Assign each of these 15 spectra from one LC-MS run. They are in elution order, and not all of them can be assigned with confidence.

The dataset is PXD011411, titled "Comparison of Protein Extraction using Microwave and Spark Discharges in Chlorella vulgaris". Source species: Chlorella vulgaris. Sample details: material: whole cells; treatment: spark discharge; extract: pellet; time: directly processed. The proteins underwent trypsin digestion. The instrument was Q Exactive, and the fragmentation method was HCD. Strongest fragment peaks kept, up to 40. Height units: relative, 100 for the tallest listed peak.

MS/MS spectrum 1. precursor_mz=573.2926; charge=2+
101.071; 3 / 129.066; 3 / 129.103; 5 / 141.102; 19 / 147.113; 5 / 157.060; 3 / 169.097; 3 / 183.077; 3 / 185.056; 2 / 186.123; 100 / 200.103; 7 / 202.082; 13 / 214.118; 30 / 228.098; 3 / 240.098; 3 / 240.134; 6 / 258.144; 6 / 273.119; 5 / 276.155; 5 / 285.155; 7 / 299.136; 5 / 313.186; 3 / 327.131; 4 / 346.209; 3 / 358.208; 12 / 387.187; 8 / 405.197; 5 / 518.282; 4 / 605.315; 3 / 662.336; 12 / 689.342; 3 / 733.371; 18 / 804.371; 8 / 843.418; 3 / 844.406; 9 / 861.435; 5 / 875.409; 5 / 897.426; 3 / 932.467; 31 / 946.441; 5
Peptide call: (cam)-GVAQAGSLEEK
Match confidence: medium
Identified fragments: 101.071 Q immonium | 129.066 int AG | 129.103 y1-18 | 147.113 y1 | 186.123 a2 | 200.103 int AQ | 214.118 b2 | 258.144 y2-18 | 276.155 y2 | 285.155 b3 | 387.187 y3-18 | 405.197 y3 | 518.282 y4 | 605.315 y5 | 662.336 y6 | 733.371 y7 | 843.418 y8-18 | 844.406 y8-17 | 861.435 y8 | 932.467 y9

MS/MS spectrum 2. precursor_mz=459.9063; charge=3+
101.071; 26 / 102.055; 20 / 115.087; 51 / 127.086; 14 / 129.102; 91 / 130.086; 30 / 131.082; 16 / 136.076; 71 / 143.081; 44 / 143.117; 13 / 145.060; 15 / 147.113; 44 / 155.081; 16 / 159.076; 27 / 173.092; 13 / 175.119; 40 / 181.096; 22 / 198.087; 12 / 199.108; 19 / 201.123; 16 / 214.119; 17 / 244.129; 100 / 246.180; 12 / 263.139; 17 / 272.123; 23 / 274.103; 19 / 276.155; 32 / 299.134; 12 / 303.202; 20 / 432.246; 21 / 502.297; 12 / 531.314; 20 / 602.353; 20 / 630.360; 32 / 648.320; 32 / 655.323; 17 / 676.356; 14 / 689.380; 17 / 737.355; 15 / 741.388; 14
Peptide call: AAATGSAGTSAVEGVK selected as M+1
Match confidence: high
PTMs: none
Chemical formula: C56H97N17O23
Taxon: Chlorella vulgaris
Identified fragments: 102.055 E immonium | 115.087 a2 | 129.102 y1-18 | 130.086 y1-17 | 143.081 b2 | 147.113 y1 | 214.119 b3 | 244.129 int AAT | 246.180 y2 | 303.202 y3 | 432.246 y4 | 531.314 y5 | 602.353 y6 | 689.380 y7

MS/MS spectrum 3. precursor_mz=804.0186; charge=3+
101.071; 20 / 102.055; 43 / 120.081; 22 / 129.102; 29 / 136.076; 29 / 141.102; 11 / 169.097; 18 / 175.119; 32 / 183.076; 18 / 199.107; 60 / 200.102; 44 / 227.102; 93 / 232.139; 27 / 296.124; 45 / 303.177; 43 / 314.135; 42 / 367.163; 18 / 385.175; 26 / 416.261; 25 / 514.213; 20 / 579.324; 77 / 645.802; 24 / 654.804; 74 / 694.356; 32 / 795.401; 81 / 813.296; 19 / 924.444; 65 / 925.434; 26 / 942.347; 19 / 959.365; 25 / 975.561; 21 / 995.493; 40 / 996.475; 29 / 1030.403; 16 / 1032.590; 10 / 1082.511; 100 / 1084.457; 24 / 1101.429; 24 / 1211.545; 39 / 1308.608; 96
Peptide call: AQANSDNEEAAPESAETDYLAGR selected as M+1
Match confidence: high
PTMs: none
Chemical formula: C97H149N29O43
Taxon: Chlorella vulgaris
Identified fragments: 101.071 Q immonium | 102.055 E immonium | 136.076 Y immonium | 141.102 int AP-28 | 169.097 int AP | 175.119 y1 | 183.076 b2-17 | 199.107 int PE-28 | 200.102 b2 | 227.102 int PE | 232.139 y2 | 296.124 int PES-18 | 303.177 y3 | 314.135 int PES | 416.261 y4 | 514.213 int PESAE | 579.324 y5 | 645.802 y12-18^2 | 654.804 y12^2 | 694.356 y6 | 795.401 y7 | 813.296 b8-17 | 924.444 y8 | 942.347 b9-17 | 959.365 b9 | 995.493 y9 | 1030.403 b10 | 1082.511 y10 | 1101.429 b11 | 1211.545 y11 | 1308.608 y12

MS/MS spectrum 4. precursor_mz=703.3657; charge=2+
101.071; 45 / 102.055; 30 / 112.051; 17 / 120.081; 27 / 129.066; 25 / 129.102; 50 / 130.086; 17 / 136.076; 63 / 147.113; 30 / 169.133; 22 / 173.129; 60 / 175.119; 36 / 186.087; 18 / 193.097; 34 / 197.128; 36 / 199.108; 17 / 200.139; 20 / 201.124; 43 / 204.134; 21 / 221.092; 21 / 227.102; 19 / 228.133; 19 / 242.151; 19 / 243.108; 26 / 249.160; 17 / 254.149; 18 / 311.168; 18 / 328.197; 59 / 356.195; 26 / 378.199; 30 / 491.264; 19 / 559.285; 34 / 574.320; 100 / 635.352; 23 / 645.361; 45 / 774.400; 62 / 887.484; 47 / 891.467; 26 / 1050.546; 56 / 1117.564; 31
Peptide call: SLSPEQQAFLER selected as M+1
Match confidence: medium
Identified fragments: 101.071 Q immonium | 102.055 E immonium | 120.081 F immonium | 173.129 a2 | 175.119 y1 | 201.124 b2 | 559.285 y9^2 | 635.352 y5 | 891.467 y7 | 1117.564 y9

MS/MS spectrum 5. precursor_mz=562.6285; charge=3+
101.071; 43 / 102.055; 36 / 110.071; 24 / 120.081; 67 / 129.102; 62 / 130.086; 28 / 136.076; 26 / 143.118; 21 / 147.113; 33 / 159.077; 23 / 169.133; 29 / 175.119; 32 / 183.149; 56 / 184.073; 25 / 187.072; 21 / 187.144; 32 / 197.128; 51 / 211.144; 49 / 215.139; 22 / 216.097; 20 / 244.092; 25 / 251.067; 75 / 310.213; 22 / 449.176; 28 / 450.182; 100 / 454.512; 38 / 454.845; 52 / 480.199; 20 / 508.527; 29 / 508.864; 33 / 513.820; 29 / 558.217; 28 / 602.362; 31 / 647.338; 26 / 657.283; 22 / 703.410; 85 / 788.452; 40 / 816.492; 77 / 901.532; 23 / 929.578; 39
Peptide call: (cam)-GEEANVQIAQESLLK
Match confidence: low
Other possibilities: GE(cam)EANVQIAQESLLK (very low); GEE(cam)ANVQIAQESLLK (very low)
Identified fragments under the best match: 101.071 Q immonium | 102.055 E immonium | 129.102 y1-18 | 130.086 y1-17 | 147.113 y1 | 187.144 y3^2 | 216.097 a2 | 244.092 b2 | 558.217 b5 | 657.283 b6 | 788.452 y7 | 901.532 y8

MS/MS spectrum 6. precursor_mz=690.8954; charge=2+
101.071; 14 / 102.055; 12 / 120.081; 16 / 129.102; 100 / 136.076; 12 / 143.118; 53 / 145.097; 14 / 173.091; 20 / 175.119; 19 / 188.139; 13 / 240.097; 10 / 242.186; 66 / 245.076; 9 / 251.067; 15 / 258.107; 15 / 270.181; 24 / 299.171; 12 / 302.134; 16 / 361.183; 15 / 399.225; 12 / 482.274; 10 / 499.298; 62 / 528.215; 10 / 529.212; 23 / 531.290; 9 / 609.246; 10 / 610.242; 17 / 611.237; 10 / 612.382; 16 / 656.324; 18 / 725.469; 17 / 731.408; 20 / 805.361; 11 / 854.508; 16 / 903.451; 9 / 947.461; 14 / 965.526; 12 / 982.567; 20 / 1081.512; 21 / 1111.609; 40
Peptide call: (cam)-VLEQELIPVQR
Match confidence: medium
Identified fragments: 101.071 Q immonium | 102.055 E immonium | 129.102 a1 | 175.119 y1 | 240.097 int EQ-18 | 242.186 a2 | 258.107 int EQ | 270.181 b2 | 399.225 b3 | 482.274 y4-17 | 499.298 y4 | 612.382 y5 | 656.324 b5 | 725.469 y6 | 854.508 y7 | 982.567 y8 | 1111.609 y9

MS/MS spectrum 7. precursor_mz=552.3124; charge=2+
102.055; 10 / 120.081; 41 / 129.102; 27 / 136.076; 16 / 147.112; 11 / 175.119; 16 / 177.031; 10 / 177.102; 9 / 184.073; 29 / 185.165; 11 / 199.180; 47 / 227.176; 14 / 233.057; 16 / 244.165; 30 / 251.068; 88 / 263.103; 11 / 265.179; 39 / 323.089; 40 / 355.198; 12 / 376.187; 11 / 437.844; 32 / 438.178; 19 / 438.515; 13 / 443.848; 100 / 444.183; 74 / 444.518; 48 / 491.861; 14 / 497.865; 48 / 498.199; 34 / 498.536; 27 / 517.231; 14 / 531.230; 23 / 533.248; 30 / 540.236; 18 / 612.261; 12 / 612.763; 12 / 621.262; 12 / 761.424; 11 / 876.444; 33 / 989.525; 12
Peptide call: ILDFLQEPK selected as M+1
Match confidence: fairly high
PTMs: none
Chemical formula: C52H83N11O15
Taxon: Chlorella vulgaris
Identified fragments: 102.055 E immonium | 120.081 F immonium | 129.102 y1-18 | 147.112 y1 | 199.180 a2 | 227.176 b2 | 244.165 y2 | 355.198 y3-18 | 761.424 y6 | 876.444 y7 | 989.525 y8

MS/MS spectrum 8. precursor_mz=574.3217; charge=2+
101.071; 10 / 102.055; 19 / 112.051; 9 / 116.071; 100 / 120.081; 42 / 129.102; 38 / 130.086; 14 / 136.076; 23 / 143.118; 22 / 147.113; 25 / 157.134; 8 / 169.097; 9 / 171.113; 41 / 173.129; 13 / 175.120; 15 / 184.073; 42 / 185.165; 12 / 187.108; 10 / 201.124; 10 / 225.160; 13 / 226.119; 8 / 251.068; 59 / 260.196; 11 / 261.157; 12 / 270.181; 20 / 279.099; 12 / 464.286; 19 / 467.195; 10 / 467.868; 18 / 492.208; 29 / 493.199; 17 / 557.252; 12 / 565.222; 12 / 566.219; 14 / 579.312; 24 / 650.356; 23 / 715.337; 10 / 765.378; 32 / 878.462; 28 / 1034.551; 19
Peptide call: IGVLDAN(deam)GFIK
Match confidence: high
PTMs: deamidation on N7
Chemical formula: C53H86N12O16
Taxon: Chlorella vulgaris
Identified fragments: 120.081 F immonium | 129.102 y1-18 | 130.086 y1-17 | 143.118 a2 | 147.113 y1 | 171.113 b2 | 260.196 y2 | 270.181 b3 | 464.286 y4 | 579.312 y5 | 650.356 y6 | 765.378 y7 | 878.462 y8 | 1034.551 y10

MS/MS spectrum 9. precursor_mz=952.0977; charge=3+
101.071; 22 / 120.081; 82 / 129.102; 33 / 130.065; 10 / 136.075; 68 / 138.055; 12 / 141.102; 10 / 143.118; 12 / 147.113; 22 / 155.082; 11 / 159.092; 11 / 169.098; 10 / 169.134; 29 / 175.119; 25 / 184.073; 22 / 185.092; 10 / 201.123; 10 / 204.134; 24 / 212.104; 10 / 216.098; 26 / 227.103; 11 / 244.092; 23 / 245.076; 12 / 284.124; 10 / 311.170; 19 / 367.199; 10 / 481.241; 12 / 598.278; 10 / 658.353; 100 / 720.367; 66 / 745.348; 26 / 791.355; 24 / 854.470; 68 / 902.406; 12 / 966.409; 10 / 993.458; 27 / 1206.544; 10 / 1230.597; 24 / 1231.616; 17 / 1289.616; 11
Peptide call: YSNAFVGYGPETTNFAM(ox)ELTYNYGK selected as M+1
Match confidence: fairly high
PTMs: oxidation on M17
Chemical formula: C130H181N29O42S
Taxon: Chlorella vulgaris
Identified fragments: 120.081 F immonium | 129.102 y1-18 | 136.075 Y immonium | 147.113 y1 | 204.134 y2 | 284.124 int GPE | 367.199 y3 | 481.241 y4 | 745.348 y6 | 902.406 b8

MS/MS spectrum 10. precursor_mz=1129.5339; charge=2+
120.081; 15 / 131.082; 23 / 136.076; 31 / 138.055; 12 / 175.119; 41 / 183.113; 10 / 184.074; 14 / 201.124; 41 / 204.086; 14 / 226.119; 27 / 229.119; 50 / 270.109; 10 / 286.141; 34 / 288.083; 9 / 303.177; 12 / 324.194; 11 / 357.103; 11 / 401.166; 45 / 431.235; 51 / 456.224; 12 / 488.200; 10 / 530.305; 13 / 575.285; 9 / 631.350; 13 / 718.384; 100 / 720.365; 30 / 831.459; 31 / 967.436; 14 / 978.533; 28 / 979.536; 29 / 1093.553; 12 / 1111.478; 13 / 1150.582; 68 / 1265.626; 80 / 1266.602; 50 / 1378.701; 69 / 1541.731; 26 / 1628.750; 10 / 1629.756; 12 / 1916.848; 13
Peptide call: EVIGDDSYLDGDFISTVQQR selected as M+1
Match confidence: high
PTMs: none
Chemical formula: C97H149N25O37
Taxon: Chlorella vulgaris
Identified fragments: 120.081 F immonium | 136.076 Y immonium | 175.119 y1 | 201.124 a2 | 229.119 b2 | 286.141 int IGD | 288.083 int GDD | 303.177 y2 | 324.194 b3-18 | 401.166 int IGDD | 431.235 y3 | 530.305 y4 | 631.350 y5 | 718.384 y6 | 831.459 y7 | 978.533 y8 | 979.536 y8+i | 1093.553 y9 | 1150.582 y10 | 1265.626 y11 | 1378.701 y12

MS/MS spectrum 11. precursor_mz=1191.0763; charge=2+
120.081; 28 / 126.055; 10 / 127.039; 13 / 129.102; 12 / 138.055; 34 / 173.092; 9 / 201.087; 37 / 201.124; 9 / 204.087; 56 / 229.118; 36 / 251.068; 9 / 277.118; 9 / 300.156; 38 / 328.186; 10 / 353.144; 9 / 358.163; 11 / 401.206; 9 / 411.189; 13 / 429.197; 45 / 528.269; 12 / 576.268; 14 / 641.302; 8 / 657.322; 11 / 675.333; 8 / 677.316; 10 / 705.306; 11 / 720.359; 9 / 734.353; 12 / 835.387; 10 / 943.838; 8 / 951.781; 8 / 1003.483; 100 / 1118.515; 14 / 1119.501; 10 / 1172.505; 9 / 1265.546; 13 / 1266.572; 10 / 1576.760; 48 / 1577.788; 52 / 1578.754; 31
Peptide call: AEVEVFEPTIFDPATGQWSEK selected as M+1
Match confidence: high
PTMs: none
Chemical formula: C109H158N24O36
Taxon: Chlorella vulgaris
Identified fragments: 120.081 F immonium | 129.102 y1-18 | 173.092 a2 | 201.087 b2 | 201.124 int EV-28 | 229.118 int EV | 277.118 int FE | 300.156 b3 | 328.186 int VEV | 358.163 int EVE | 411.189 b4-18 | 429.197 b4 | 528.269 b5 | 641.302 int PATGQW | 657.322 b6-18 | 675.333 b6 | 677.316 y5 | 734.353 y6 | 835.387 y7 | 1003.483 y9 | 1118.515 y10 | 1576.760 y14

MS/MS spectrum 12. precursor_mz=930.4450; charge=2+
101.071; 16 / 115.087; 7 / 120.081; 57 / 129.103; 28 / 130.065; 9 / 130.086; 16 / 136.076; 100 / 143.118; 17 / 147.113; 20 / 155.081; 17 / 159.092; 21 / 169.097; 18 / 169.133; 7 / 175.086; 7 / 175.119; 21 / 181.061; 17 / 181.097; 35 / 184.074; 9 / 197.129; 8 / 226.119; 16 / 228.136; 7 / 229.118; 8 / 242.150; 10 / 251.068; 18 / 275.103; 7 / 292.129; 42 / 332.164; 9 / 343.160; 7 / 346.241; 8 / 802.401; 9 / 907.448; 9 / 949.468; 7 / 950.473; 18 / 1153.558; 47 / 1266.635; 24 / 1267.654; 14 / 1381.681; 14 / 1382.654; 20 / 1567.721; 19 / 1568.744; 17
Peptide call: YQWDLGFFQQEIER selected as M+1
Match confidence: high
PTMs: none
Chemical formula: C87H119N21O25
Identified fragments: 101.071 Q immonium | 120.081 F immonium | 136.076 Y immonium | 159.092 W immonium | 175.119 y1 | 229.118 int DL | 275.103 b2-17 | 292.129 b2 | 802.401 y6 | 949.468 y7 | 950.473 y7+i | 1153.558 y9 | 1266.635 y10 | 1381.681 y11 | 1567.721 y12

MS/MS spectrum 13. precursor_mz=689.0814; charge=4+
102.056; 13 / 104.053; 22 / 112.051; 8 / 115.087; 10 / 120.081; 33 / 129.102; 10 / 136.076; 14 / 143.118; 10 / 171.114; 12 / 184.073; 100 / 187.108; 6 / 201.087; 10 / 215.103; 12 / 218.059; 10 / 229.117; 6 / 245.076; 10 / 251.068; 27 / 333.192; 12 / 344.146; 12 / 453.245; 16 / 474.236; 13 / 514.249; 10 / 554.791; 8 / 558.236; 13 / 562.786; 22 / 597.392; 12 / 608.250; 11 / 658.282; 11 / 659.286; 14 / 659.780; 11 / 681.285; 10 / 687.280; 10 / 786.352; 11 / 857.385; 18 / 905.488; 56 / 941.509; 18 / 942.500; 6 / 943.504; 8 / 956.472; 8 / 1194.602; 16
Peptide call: VDVDEVEAVAAEC(cam)GISAMPTFQVWK selected as M+2
Match confidence: fairly high
PTMs: carbamidomethylation on C13
Chemical formula: C121H187N29O40S2
Taxon: Chlorella vulgaris
Identified fragments: 102.056 E immonium | 104.053 M immonium | 120.081 F immonium | 129.102 y1-18 | 187.108 a2 | 215.103 b2 | 333.192 y2 | 344.146 int VDE | 453.245 y7^2 | 474.236 int PTFQ | 558.236 b5 | 786.352 b7 | 857.385 b8 | 905.488 y7 | 956.472 b9 | 1194.602 y10

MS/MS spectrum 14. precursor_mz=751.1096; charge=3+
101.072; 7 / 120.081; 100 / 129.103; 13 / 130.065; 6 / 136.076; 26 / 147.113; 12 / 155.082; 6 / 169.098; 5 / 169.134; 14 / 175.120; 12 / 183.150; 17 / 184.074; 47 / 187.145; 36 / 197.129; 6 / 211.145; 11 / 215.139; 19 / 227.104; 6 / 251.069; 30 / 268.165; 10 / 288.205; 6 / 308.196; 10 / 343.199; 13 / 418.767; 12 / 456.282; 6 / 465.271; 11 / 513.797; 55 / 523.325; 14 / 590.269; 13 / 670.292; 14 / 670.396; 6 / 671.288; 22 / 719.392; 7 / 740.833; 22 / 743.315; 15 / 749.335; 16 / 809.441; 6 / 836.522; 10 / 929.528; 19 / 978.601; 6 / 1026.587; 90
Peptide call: TLAGIPILGAAFVPPLSVDTVAK selected as M+1
Match confidence: fairly high
PTMs: none
Chemical formula: C106H176N24O29
Taxon: Chlorella vulgaris
Identified fragments: 120.081 F immonium | 129.103 y1-18 | 147.113 y1 | 183.150 int IP-28 | 187.145 a2 | 197.129 b2-18 | 211.145 int IP | 215.139 b2 | 268.165 b3-18 | 308.196 int PPL | 343.199 b4 | 456.282 b5 | 465.271 y9^2 | 513.797 y10^2 | 523.325 int PILGAA | 719.392 y7 | 836.522 b9 | 929.528 y9 | 978.601 b11 | 1026.587 y10

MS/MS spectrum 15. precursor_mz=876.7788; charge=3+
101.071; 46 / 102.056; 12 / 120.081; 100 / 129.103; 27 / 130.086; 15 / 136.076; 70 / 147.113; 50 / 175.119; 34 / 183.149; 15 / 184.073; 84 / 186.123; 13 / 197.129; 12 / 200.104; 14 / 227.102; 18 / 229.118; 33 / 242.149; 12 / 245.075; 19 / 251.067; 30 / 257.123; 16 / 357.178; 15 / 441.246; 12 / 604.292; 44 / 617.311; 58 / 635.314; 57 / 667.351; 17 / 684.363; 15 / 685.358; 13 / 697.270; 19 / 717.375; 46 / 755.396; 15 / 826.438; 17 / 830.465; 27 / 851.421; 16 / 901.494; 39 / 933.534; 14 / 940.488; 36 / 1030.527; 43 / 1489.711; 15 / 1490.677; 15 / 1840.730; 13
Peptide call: QALQSGVAANVVDDEVEAILNEVDK selected as M+2
Match confidence: high
PTMs: none
Chemical formula: C111H184N30O43
Taxon: Chlorella vulgaris
Identified fragments: 101.071 a1 | 102.056 E immonium | 129.103 y1-18 | 130.086 y1-17 | 147.113 y1 | 200.104 b2 | 242.149 int VAA | 257.123 int AAN | 357.178 int LNE | 441.246 b4 | 604.292 y5 | 667.351 b7-17 | 684.363 b7 | 717.375 y6 | 755.396 b8 | 826.438 b9 | 830.465 y7 | 901.494 y8 | 940.488 b10 | 1030.527 y9